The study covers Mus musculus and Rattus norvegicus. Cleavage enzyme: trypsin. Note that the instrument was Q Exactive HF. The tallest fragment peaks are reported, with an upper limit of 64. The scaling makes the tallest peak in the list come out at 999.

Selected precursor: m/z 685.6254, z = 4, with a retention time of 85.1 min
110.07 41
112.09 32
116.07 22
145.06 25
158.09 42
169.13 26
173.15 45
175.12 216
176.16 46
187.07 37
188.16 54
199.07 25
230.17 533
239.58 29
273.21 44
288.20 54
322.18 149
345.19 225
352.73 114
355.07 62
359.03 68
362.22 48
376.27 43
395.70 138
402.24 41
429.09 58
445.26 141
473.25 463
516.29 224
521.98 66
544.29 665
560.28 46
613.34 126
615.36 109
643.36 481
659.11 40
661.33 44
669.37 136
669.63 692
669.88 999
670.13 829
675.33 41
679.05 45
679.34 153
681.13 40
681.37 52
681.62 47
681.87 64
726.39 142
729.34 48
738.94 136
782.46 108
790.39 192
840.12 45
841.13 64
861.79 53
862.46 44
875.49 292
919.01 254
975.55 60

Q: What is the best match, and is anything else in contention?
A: [+229.1629]-DQAVM[+15.9949]ISGESGAGK[+229.1629]TEATK[+229.1629]R
P(correct): 0.99
Close rivals: nothing close

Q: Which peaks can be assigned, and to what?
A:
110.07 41 unassigned
112.09 32 Imm-R-NH3
116.07 22 unassigned
145.06 25 SG internal
158.09 42 y1-NH3+
169.13 26 unassigned
173.15 45 unassigned
175.12 216 y1+
176.16 46 unassigned
187.07 37 GE internal
188.16 54 unassigned
199.07 25 unassigned
230.17 533 whole tag
239.58 29 unassigned
273.21 44 unassigned
288.20 54 unassigned
322.18 149 unassigned
345.19 225 b1+
352.73 114 y4++
355.07 62 unassigned
359.03 68 unassigned
362.22 48 unassigned
376.27 43 unassigned
395.70 138 unassigned
402.24 41 unassigned
429.09 58 unassigned
445.26 141 a2+
473.25 463 b2+
516.29 224 a3+
521.98 66 y11+++
544.29 665 b3+
560.28 46 unassigned
613.34 126 unassigned
615.36 109 a4+
643.36 481 b4+
659.11 40 unassigned
661.33 44 unassigned
669.37 136 unassigned
669.63 692 precursor-CH4SO++++
669.88 999 precursor-CH4SO++++ isotope
670.13 829 precursor-CH4SO++++ 2nd isotope
675.33 41 unassigned
679.05 45 unassigned
679.34 153 unassigned
681.13 40 unassigned
681.37 52 precursor-NH3++++
681.62 47 precursor-NH3++++ isotope
681.87 64 precursor-NH3++++ 2nd isotope
726.39 142 unassigned
729.34 48 unassigned
738.94 136 y10++
782.46 108 y11++
790.39 192 b5+
840.12 45 unassigned
841.13 64 unassigned
861.79 53 unassigned
862.46 44 unassigned
875.49 292 y13++
919.01 254 y14++
975.55 60 y15++

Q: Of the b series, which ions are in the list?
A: b1, b2, b3, b4 and b5.

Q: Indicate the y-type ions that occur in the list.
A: y1, y4, y10, y11, y13, y14 and y15.